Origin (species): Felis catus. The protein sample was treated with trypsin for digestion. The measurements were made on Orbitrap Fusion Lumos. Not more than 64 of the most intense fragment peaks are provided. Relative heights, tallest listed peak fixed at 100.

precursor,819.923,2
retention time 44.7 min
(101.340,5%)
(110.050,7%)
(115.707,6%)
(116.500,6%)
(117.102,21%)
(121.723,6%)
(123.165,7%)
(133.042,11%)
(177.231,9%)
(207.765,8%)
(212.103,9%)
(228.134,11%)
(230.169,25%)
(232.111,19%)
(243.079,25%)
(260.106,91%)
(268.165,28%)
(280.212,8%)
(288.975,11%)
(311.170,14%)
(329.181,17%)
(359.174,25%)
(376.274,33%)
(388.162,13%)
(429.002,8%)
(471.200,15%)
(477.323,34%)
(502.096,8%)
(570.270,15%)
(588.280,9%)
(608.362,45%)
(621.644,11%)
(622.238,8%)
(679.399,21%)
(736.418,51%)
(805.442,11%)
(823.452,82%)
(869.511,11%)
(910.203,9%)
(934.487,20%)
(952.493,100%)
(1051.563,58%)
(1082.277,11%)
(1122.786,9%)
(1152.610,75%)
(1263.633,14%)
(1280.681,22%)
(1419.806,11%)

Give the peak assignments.
133.042 [imm. C(cam)], 228.134 [internal-VQ], 230.169 [whole tag], 232.111 [a2], 260.106 [b2], 311.170 [internal-VQT-18], 329.181 [internal-VQT], 359.174 [b3], 376.274 [y1], 388.162 [internal-C[+57.0215]VQ], 477.323 [y2], 570.270 [b5-18], 588.280 [b5], 608.362 [y3], 679.399 [y4], 736.418 [y5], 805.442 [y6-18], 823.452 [y6], 934.487 [y7-18], 952.493 [y7], 1051.563 [y8], 1152.610 [y9], 1263.633 [y10-17]

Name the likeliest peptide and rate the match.
1) VC[+57.0215]VQTVESGAMTK[+229.1629], secure, 99%

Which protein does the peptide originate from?
Isocitrate dehydrogenase [NADP] (IDH2, A0ABI7YM89), residues 401 to 413.

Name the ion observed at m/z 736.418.
m/z 736.418: y5, the last 5 residues (GAMTK), charge 1+.